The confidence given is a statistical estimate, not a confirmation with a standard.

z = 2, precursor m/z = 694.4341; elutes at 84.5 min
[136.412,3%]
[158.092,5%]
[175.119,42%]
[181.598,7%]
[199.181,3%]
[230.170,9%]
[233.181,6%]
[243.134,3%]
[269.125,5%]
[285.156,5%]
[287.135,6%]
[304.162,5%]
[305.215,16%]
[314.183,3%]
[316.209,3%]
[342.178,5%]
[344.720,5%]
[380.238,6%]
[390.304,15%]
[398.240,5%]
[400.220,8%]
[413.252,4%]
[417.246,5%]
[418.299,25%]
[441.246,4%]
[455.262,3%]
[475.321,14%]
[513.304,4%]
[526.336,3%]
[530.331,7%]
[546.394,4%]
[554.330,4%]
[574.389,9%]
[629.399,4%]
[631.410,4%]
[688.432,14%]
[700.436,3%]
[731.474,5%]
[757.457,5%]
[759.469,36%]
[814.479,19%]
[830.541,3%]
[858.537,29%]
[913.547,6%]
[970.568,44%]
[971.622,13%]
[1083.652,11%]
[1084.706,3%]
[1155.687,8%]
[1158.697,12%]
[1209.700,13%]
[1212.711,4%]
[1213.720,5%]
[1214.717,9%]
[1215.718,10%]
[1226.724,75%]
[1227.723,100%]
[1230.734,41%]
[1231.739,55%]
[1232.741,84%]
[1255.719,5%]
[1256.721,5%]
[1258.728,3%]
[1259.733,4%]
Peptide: [TMTpro]-LGVGGAVLLER
How sure: 99%
Mods: a TMTpro tag on the N-terminus; Elemental formula: C56[13C]7H111N15[15N]2O17; Share of listed intensity explained: 40%; Cleavages seen: 10 of 10; Protein: Sarcosine dehydrogenase, mitochondrial (Sardh, Q99LB7); Protein positions: 89-99; Observed mass: 1386.854 Da
Peak identities:
970.568: y10
175.119: y1
759.469: b6
858.537: b7
418.299: b1
814.479: y8
305.215: cleaved tag
390.304: a1
475.321: b2
688.432: b5
971.622: b8
574.389: b3
400.220: y3-17
530.331: y4
287.135: y2-17
913.547: y9
158.092: y1-17
304.162: y2
417.246: y3
285.156: internal-VGGA
757.457: y7
731.474: a6
546.394: a3
631.410: b4
513.304: y4-17
629.399: y5
1084.706: b9
830.541: a7
700.436: y6

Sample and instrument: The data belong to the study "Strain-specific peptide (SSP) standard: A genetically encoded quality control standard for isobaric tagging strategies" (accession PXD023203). Organism of origin: Mus musculus. Sample details: material: liver; mixed channels: liver from 8 mouse strains (129S1/SvImJ, A/J, C57BL/6J, CAST/EiJ, NOD/ShiLtJ, NZO/HlLtJ, PWK/PhJ, WSB/EiJ). The digest was prepared with trypsin. Acquisition: HCD on Orbitrap Eclipse.